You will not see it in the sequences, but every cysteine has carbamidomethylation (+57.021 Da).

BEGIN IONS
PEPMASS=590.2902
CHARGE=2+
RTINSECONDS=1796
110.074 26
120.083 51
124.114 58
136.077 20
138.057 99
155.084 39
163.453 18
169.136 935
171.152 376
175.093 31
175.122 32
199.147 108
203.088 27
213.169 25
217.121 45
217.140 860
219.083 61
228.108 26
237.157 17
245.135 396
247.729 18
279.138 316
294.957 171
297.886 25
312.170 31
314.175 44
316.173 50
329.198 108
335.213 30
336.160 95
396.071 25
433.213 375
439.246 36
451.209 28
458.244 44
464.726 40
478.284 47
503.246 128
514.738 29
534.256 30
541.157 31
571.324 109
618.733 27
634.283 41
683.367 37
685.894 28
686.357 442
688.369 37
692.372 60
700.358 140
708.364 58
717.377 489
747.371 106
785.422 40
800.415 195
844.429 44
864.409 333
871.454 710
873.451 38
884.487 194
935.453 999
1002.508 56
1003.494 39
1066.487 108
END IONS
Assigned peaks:
136.077,imm. Y
155.084,internal PG
175.093,internal MA-CO
203.088,internal MA
217.140,a2
219.083,internal AM[+15.9949]
245.135,b2
279.138,y2
316.173,b3
336.160,y3
433.213,y4
439.246,internal QRPG
503.246,internal AM[+15.9949]QR
717.377,y6
747.371,b6
800.415,y7-CH4SO
844.429,b7
864.409,y7
871.454,y8-CH4SO
935.453,y8
1066.487,y9
Proposed sequence: LMAM[+15.9949]QRPGPY
Chance of being right: 99%
Mods: oxidation on M4
Elemental formula: C51H82N14O14S2
Theoretical neutral mass: 1178.5576 Da
Measured neutral mass: 1178.566 Da
Stretches of unproven order: Q5-R6, P9-Y10

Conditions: The sample is from Homo sapiens. How were the ions fragmented? By HCD.